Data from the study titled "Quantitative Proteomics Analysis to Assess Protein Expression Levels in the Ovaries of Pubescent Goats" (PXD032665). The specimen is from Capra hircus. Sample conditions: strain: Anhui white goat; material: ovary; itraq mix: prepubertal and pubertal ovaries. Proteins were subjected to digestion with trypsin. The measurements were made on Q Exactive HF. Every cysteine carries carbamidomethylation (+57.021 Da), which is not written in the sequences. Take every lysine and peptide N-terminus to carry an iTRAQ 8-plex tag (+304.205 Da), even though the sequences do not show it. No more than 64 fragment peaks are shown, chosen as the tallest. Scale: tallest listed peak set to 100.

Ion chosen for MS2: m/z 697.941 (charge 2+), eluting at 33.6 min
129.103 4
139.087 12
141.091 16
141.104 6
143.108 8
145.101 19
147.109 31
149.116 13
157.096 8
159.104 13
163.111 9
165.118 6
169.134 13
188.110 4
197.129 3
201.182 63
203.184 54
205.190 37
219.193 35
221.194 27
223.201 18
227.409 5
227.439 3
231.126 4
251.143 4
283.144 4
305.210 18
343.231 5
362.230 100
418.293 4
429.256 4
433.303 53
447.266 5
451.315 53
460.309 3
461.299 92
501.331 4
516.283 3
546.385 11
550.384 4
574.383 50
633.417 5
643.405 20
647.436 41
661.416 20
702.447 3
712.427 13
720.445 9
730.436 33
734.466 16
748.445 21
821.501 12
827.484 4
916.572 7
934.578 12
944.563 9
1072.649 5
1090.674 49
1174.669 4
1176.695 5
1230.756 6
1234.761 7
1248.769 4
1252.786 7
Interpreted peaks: 169.134 -> int(PV-CO); 197.129 -> int(PV); 305.210 -> tag ion; 362.230 -> b1; 433.303 -> a2; 451.315 -> y1; 461.299 -> b2; 546.385 -> a3; 550.384 -> y2; 574.383 -> b3; 633.417 -> a4; 643.405 -> b4-H2O; 647.436 -> y3; 661.416 -> b4; 730.436 -> b5-H2O; 734.466 -> y4; 748.445 -> b5; 821.501 -> y5; 827.484 -> b6-H2O; 916.572 -> y6-H2O; 934.578 -> y6; 944.563 -> b7
Leading candidate: GVLSSPVK
Assignment confidence: secure, 99%
Elemental formula: C49[13C]14H111N15[15N]2O17
Calculated monoisotopic mass: 1393.8754 Da
Share of listed intensity explained: 52%
Backbone bonds with an ion: 7 of 7
Observed mass: 1393.867 Da
Stretches of unproven order: none